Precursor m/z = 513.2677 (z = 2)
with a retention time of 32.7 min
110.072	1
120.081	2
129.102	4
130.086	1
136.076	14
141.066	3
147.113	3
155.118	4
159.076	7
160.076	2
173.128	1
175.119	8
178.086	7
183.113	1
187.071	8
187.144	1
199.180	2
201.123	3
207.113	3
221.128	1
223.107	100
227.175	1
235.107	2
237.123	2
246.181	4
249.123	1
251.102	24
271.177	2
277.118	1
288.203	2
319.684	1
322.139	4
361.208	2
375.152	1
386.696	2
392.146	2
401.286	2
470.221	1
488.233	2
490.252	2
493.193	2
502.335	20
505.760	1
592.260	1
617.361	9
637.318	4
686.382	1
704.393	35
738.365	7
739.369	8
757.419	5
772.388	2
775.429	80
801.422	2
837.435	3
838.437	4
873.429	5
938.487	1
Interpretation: SYASDTLIR [0.99]
Molecular formula: C44H72N12O16; Mass error: +1.9 ppm; Matched intensity: 77%; Species: Homo sapiens; Neutral mass: 1024.521 Da
Peak labels: 136.076 = imm(Y) | 141.066 = int. AS-H2O | 159.076 = int. AS | 175.119 = y1 | 199.180 = int. LI-CO | 207.113 = int. YA-CO | 223.107 = a2 | 227.175 = int. LI | 235.107 = int. YA | 251.102 = b2 | 271.177 = y2-NH3 | 288.203 = y2 | 322.139 = b3 | 375.152 = int. ASDT | 401.286 = y3 | 502.335 = y4 | 617.361 = y5 | 686.382 = y6-H2O | 704.393 = y6 | 757.419 = y7-H2O | 775.429 = y7 | 938.487 = y8
Another precursor seems to contribute: GEVTFEDVK (2+), giving 147.113 = y1 | 187.071 = b2 | 246.181 = y2 | 361.208 = y3 | 490.252 = y4 | 637.318 = y5 | 738.365 = y6 | 837.435 = y7

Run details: Sample species: Homo sapiens. Fragment ions were generated by HCD.